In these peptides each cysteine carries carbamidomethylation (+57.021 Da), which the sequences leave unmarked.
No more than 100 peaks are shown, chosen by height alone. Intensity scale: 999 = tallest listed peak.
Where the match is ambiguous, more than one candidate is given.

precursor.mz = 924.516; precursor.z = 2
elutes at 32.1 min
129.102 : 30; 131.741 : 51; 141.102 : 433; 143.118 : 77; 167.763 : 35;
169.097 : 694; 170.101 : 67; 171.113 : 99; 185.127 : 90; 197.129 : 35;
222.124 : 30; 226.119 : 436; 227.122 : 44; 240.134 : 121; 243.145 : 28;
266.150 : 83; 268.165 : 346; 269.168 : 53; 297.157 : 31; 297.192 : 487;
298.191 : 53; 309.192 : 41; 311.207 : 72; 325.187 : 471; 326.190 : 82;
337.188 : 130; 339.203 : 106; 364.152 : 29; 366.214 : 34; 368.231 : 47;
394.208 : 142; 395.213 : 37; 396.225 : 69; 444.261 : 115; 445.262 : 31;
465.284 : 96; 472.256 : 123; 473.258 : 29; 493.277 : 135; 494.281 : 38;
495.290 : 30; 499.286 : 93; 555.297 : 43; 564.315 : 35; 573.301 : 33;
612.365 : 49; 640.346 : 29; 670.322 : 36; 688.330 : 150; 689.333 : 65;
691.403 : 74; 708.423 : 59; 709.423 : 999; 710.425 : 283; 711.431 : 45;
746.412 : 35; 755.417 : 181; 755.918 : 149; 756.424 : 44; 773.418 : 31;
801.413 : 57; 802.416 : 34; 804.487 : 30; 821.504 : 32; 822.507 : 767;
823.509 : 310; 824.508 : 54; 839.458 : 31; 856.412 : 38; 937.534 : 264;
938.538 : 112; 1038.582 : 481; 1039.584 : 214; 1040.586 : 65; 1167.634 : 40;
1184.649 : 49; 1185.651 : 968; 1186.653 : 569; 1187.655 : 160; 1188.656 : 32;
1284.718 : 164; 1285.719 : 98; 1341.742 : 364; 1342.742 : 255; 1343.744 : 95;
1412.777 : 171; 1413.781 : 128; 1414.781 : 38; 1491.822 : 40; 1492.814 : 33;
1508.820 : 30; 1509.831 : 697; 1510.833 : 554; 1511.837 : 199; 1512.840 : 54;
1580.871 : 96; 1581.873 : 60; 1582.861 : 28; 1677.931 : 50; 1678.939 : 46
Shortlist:
* VAPAPAGVFTDIPISNIR(+10) (almost certain)
Modified residues: a heavy SILAC label on R18 | Elemental formula: C78[13C]6H136N18[15N]4O24 | Calculated monoisotopic mass: 1847.0181 Da | Bonds covered: 14 of 17 | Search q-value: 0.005 | Protein match: Dihydrolipoyllysine-residue acetyltransferase component of pyruvate dehydrogenase complex, mitochondrial (Dlat, Q8BMF4) | Position in protein: 407-424 | Measured neutral mass: 1847.017 Da
Marked peaks: 141.10 = int AP-28, 143.12 = a2, 169.10 = int AP, 170.10 = int AP 13C, 171.11 = b2, 185.13 = y1, 226.12 = int PAG, 227.12 = int PAG 13C, 240.13 = int APA, 266.15 = int PAP, 268.17 = b3, 269.17 = b3 13C, 297.16 = int APAG, 311.21 = a4, 325.19 = int PAGV, 326.19 = int PAGV 13C, 337.19 = int APAP, 339.20 = b4, 364.15 = int FTD, 394.21 = int PAPAG, 395.21 = int PAPAG 13C, 472.26 = int PAGVF, 473.26 = int PAGVF 13C, 493.28 = int PAPAGV, 494.28 = int PAPAGV 13C, 499.29 = y4, 564.32 = b7, 573.30 = int PAGVFT, 612.37 = y5, 709.42 = y6, 710.43 = y6 13C, 711.43 = y6 13C2, 746.41 = y14-18^2, 755.42 = y14^2, 755.92 = y14^2 13C, 756.42 = y14^2 13C2, 822.51 = y7, 823.51 = y7 13C, 824.51 = y7 13C2, 839.46 = y16^2, 937.53 = y8, 938.54 = y8 13C, 1038.58 = y9, 1039.58 = y9 13C, 1040.59 = y9 13C2, 1167.63 = y10-18, 1185.65 = y10, 1186.65 = y10 13C, 1187.66 = y10 13C2, 1188.66 = y10 13C3, 1284.72 = y11, 1285.72 = y11 13C, 1341.74 = y12, 1342.74 = y12 13C, 1343.74 = y12 13C2, 1412.78 = y13, 1413.78 = y13 13C, 1414.78 = y13 13C2, 1491.82 = y14-18, 1492.81 = y14-18 13C, 1509.83 = y14, 1510.83 = y14 13C, 1511.84 = y14 13C2, 1512.84 = y14 13C3, 1580.87 = y15, 1581.87 = y15 13C, 1677.93 = y16, 1678.94 = y16 13C

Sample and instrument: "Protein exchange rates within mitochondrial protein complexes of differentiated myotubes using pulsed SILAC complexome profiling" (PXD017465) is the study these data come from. The sample was taken from Mus musculus. Experimental condition: strain: C2C12; material: differentiated myotubes, mitochondrial fraction; treatment: pulsed SILAC heavy arginine and lysine; time: 6 hours labelling. Cleavage enzyme: trypsin. Which instrument and fragmentation? Q Exactive and HCD.